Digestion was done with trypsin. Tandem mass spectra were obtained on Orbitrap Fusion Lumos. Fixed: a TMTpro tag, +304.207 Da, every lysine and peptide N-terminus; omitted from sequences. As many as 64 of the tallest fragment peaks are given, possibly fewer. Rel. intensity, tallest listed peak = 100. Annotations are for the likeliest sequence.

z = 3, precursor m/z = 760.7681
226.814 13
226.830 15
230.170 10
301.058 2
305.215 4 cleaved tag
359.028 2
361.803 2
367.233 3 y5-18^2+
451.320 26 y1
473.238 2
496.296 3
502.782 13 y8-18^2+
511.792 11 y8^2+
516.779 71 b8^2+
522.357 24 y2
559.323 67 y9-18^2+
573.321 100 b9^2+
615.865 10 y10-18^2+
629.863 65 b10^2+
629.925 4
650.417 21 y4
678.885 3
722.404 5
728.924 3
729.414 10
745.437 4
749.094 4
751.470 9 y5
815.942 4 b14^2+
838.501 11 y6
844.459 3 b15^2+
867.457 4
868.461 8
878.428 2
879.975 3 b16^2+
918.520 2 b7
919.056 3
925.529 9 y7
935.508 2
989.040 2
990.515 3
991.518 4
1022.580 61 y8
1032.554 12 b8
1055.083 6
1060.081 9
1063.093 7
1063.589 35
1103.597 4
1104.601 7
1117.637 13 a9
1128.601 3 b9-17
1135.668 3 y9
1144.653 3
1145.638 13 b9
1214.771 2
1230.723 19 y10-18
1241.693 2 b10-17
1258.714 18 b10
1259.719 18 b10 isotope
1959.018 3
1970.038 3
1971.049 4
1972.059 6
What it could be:
#1 GGRGASQNIIPSSTGAAK: almost certain
Molecular formula: C84[13C]14H168N26[15N]4O31 | Calculated monoisotopic mass: 2279.2843 Da | Precursor mass error: -0.8 ppm | Backbone bonds with an ion: 11 of 17 | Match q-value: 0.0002 | Measured neutral mass: 2279.282 Da | Order taken from the database: G1-Q7